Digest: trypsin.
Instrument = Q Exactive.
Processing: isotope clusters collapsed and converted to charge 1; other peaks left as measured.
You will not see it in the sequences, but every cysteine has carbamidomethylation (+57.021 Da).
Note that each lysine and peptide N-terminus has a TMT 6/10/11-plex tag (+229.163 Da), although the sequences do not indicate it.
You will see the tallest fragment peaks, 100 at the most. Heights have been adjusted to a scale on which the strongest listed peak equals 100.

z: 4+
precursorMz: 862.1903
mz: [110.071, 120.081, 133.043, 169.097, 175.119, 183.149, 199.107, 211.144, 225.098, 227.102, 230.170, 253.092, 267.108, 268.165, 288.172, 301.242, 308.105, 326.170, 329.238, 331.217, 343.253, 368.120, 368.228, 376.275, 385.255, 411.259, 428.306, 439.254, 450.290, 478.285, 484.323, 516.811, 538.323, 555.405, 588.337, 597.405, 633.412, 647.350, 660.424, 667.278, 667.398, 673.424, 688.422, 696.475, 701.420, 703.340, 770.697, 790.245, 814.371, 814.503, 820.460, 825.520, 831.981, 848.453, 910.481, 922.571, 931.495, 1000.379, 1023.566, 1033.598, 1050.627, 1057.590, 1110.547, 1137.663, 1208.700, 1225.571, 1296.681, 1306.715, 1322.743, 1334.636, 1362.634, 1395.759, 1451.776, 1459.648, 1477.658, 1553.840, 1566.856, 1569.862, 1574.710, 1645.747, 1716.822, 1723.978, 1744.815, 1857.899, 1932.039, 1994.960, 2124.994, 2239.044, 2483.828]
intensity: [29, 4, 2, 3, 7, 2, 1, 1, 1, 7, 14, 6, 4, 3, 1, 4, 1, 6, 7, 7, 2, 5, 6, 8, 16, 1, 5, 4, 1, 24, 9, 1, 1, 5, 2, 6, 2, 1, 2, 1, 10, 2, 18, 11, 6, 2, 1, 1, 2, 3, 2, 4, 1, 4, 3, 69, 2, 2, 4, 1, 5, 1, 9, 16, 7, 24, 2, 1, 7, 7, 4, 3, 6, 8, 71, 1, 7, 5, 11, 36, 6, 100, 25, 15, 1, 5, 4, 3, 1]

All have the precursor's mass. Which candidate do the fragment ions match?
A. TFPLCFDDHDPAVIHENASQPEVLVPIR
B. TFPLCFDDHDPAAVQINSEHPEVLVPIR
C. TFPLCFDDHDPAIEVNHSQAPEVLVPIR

The answer is A, TFPLCFDDHDPAVIHENASQPEVLVPIR. Matching b and y ions: 25 for A, 18 for B and 18 for C.

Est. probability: 99%
Explained peaks: 110.07: Imm-H; 120.08: Imm-F; 133.04: Imm-C(cam); 169.10: int PA; 175.12: y1; 183.15: int PL-28; 199.11: int PE-28; 211.14: int PL; 225.10: int DH-28; 227.10: int PE; 230.17: whole tag; 253.09: int DH; 267.11: int HE; 268.17: int PAV; 308.11: int CF; 326.17: int PEV; 331.22: b1; 368.12: int DDH; 368.23: y3-17; 385.26: y3; 439.25: int PEVL; 450.29: a2; 478.29: b2; 484.32: y4; 516.81: y9-18^2; 538.32: int PEVLV; 597.41: y5; 647.35: int PAVIHE; 660.42: a4; 688.42: b4; 696.48: y6; 814.37: b12-18^2; 820.46: a5; 825.52: y7; 848.45: b5; 922.57: y8; 1033.60: y9-17; 1050.63: y9; 1110.55: b7; 1137.66: y10; 1208.70: y11; 1225.57: b8; 1322.74: y12; 1334.64: a9; 1362.63: b9; 1451.78: y13; 1459.65: b10-18; 1477.66: b10; 1574.71: b11; 1645.75: b12; 1716.82: a13; 1744.82: b13; 1857.90: b14; 1994.96: b15